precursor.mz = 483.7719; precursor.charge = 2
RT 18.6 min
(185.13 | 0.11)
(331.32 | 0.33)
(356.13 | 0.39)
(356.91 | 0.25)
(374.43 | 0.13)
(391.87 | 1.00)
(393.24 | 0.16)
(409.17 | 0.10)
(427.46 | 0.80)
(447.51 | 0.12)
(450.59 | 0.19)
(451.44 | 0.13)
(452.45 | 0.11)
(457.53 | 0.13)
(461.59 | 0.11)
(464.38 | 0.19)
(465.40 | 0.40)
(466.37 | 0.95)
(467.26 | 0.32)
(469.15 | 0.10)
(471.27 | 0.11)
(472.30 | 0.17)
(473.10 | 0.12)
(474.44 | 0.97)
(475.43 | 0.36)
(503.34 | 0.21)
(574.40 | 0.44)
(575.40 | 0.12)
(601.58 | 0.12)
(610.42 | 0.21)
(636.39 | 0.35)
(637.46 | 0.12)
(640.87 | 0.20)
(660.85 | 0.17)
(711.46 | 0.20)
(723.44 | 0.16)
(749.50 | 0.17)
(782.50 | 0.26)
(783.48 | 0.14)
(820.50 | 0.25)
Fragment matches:
y3 +IAK	331.32
y5 +GD	503.34
y6 +A	574.40
y7 +H	711.46
y7^2	356.13
y8 +A	782.50
y8^2	391.87
y9^2 +A	427.46
b2 +IA	185.13
b4 +AH	393.24
b5 +A	464.38
b7 +GD	636.39
b8 +I	749.50
b9 +A	820.50
y6+i	575.40
b7+i	637.46
y8+i	783.48
Top candidate: IAAHAGDIAK
Est. probability: 0.99
Formula: C42H71N13O13
Theoretical neutral mass: 965.5294 Da
Error: -0.2 ppm
Bond coverage: 8 of 9
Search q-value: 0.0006
Protein: Phosphomethylpyrimidine synthase (thiC, Q186R0)
Protein positions: 351-360
Order not fixed by the main ion series: G6-D7

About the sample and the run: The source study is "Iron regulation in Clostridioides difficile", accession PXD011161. Origin (species): Clostridioides difficile 050-P50-2011. The sample: material: cells (cytoplasmic proteome); genotype: wild type; treatment: low iron; dose: 0.2 µM iron; time: exponential growth phase; medium: Clostridium difficile minimal medium (CDMM). The enzyme used for digestion was trypsin. The measurements used LTQ Orbitrap Elite as the mass spectrometer and CID for fragmentation. Fragments were measured at unit resolution, so match them within 0.5 m/z.